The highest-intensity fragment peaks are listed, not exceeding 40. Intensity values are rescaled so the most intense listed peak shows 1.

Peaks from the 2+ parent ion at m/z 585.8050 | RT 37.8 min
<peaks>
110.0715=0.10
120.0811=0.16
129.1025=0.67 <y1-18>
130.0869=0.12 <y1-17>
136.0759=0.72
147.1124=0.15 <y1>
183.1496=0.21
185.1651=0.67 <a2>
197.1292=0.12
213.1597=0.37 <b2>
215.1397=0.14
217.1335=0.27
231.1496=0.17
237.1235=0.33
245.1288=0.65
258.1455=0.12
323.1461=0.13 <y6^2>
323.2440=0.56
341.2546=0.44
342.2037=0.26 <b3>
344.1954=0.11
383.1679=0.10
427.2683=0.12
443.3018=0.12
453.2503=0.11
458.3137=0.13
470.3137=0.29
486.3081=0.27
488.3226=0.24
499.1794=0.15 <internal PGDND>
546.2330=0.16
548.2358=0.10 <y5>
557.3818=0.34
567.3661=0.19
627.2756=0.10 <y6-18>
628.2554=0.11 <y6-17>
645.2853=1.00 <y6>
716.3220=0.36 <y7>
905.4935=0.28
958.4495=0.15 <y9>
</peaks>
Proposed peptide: LVEIAPGDNDK
Confidence: confident
Modified residues: none | Theoretical neutral mass: 1169.5928 Da | Backbone bonds with an ion: 6 of 10 | Protein: 4-aminobutyrate aminotransferase (gabT, Q185U6) | Taxon: Clostridioides difficile | Stretches of unproven order: L1-V2, G7-D10

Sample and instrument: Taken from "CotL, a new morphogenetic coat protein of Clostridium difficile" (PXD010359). The sample material stems from Clostridioides difficile 630. Experimental condition: strain: 630; material: spores; extract: total spore proteins, urea 8 M. Digestion: trypsin. Fragment spectra were generated by HCD and measured on Q Exactive HF.